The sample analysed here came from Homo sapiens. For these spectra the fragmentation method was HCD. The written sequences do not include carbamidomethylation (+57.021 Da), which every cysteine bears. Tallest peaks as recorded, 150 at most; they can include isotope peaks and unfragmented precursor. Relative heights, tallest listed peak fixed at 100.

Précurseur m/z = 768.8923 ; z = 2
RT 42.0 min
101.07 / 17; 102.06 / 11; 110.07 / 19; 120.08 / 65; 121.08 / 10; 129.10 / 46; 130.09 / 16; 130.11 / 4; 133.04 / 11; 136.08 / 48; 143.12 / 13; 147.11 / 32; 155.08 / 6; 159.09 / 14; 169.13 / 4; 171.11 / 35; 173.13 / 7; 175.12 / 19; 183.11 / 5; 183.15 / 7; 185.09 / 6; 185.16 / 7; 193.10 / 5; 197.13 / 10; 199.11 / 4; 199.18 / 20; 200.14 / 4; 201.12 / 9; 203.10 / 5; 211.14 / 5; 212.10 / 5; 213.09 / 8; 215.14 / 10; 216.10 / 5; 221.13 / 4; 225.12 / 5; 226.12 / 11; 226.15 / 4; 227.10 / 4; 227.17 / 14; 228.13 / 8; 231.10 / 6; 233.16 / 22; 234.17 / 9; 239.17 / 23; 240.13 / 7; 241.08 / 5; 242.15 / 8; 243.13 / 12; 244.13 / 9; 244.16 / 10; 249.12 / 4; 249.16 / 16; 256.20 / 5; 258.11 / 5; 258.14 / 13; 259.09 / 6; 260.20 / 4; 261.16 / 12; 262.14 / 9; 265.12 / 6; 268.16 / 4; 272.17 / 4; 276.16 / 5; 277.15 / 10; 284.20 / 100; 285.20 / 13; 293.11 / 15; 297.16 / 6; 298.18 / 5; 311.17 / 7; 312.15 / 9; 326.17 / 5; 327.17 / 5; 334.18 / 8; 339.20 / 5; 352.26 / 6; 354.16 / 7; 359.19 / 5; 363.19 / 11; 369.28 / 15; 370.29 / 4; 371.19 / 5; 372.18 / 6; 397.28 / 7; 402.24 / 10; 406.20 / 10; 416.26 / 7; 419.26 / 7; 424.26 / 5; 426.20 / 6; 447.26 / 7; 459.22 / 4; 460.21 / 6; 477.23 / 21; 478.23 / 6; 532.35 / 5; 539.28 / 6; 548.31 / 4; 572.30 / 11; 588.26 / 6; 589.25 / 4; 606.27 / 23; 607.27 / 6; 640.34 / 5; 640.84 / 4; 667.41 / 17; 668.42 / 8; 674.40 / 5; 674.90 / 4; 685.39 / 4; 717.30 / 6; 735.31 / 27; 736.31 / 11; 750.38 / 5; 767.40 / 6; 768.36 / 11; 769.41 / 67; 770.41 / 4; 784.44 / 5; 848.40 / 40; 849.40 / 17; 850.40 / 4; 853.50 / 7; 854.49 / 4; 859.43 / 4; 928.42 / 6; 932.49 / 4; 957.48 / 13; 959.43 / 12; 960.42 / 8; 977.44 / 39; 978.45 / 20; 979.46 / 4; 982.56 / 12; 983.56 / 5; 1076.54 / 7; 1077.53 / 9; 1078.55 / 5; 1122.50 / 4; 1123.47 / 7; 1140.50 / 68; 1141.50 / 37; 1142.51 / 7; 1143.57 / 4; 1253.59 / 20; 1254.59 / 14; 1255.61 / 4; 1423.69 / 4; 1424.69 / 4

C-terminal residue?
K = lysine.

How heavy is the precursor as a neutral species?
The value is 1535.770 Da, the product of (m/z − 1.00728) and 2.

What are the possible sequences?
LGLLYELEENTDK
Reliability: very high
Close rivals: none close

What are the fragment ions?
102.06 [immonium E] | 129.10 [y1-H2O] | 130.09 [y1-NH3] | 130.11 [y1-H2O isotope] | 136.08 [immonium Y] | 143.12 [a2] | 147.11 [y1] | 171.11 [b2] | 199.18 [int LL-CO] | 215.14 [int EL-CO] | 216.10 [int NT] | 225.12 [int EL-H2O] | 227.17 [int LL] | 231.10 [int EE-CO] | 241.08 [int EE-H2O] | 243.13 [int EL] | 244.13 [y2-H2O] | 249.16 [int LY-CO] | 256.20 [a3] | 259.09 [int EE] | 262.14 [y2] | 265.12 [int YE-CO] | 277.15 [int LY] | 284.20 [b3] | 285.20 [b3 isotope] | 293.11 [int YE] | 363.19 [y3] | 369.28 [a4] | 370.29 [a4 isotope] | 397.28 [b4] | 406.20 [int LYE] | 447.26 [int GLLY] | 459.22 [y4-H2O] | 460.21 [y4-NH3] | 477.23 [y4] | 478.23 [y4 isotope] | 588.26 [y5-H2O] | 589.25 [y5-NH3] | 606.27 [y5] | 607.27 [y5 isotope] | 717.30 [y6-H2O] | 735.31 [y6] | 736.31 [y6 isotope] | 848.40 [y7] | 849.40 [y7 isotope] | 850.40 [y7 2nd isotope] | 959.43 [y8-H2O] | 977.44 [y8] | 978.45 [y8 isotope] | 1122.50 [y9-H2O] | 1123.47 [y9-NH3] | 1140.50 [y9] | 1141.50 [y9 isotope] | 1142.51 [y9 2nd isotope] | 1253.59 [y10] | 1254.59 [y10 isotope] | 1423.69 [y12] | 1424.69 [y12 isotope]

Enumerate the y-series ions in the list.
y1, y2, y3, y4, y5, y6, y7, y8, y9, y10 and y12.

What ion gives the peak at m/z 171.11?
What appears at m/z 171.11 is b2, namely the first 2 residues (LG), charge 1+.

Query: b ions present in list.
b2, b3 and b4.